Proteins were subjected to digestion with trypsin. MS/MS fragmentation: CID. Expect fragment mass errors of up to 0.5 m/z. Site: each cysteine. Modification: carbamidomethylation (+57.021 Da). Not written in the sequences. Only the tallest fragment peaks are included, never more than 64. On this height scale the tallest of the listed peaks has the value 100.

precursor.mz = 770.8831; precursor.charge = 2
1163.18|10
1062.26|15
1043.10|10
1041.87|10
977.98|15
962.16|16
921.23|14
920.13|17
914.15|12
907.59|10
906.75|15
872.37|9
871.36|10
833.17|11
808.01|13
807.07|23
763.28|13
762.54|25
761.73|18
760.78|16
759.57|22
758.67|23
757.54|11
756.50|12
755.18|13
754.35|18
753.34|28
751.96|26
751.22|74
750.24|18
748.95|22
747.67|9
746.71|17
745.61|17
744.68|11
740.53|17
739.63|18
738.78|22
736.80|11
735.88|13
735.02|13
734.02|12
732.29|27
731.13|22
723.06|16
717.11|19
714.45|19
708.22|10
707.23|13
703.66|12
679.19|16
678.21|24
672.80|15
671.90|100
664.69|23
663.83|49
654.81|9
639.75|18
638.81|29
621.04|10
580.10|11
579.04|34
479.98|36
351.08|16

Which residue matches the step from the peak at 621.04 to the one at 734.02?
A residue mass of 113.08, that of leucine or isoleucine (L/I), matches the observed gap of 112.98.

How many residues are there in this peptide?
13 residues.

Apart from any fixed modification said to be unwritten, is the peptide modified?
Yes. Present: oxidation on M12.

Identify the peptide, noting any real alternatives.
TLYNELEVVEGM(+15.99)K, 0.99

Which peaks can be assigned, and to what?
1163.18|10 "y(10)"
1062.26|15 "?"
1043.10|10 "?"
1041.87|10 "?"
977.98|15 "?"
962.16|16 "b(8)"
921.23|14 "?"
920.13|17 "y(8)"
914.15|12 "?"
907.59|10 "?"
906.75|15 "?"
872.37|9 "?"
871.36|10 "?"
833.17|11 "?"
808.01|13 "y(7) isotope"
807.07|23 "y(7)"
763.28|13 "?"
762.54|25 "?"
761.73|18 "precursor-H2O++"
760.78|16 "?"
759.57|22 "?"
758.67|23 "?"
757.54|11 "?"
756.50|12 "?"
755.18|13 "?"
754.35|18 "?"
753.34|28 "?"
751.96|26 "?"
751.22|74 "?"
750.24|18 "?"
748.95|22 "?"
747.67|9 "?"
746.71|17 "?"
745.61|17 "?"
744.68|11 "?"
740.53|17 "?"
739.63|18 "?"
738.78|22 "?"
736.80|11 "?"
735.88|13 "?"
735.02|13 "?"
734.02|12 "b(6)"
732.29|27 "?"
731.13|22 "?"
723.06|16 "?"
717.11|19 "b(6)-NH3"
714.45|19 "?"
708.22|10 "?"
707.23|13 "?"
703.66|12 "?"
679.19|16 "?"
678.21|24 "y(6)"
672.80|15 "?"
671.90|100 "?"
664.69|23 "?"
663.83|49 "y(11)++"
654.81|9 "?"
639.75|18 "?"
638.81|29 "?"
621.04|10 "b(5)"
580.10|11 "y(5) isotope"
579.04|34 "y(5)"
479.98|36 "y(4)"
351.08|16 "y(3)"

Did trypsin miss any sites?
Missed cleavages: none.

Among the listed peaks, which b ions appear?
b5, b6 and b8.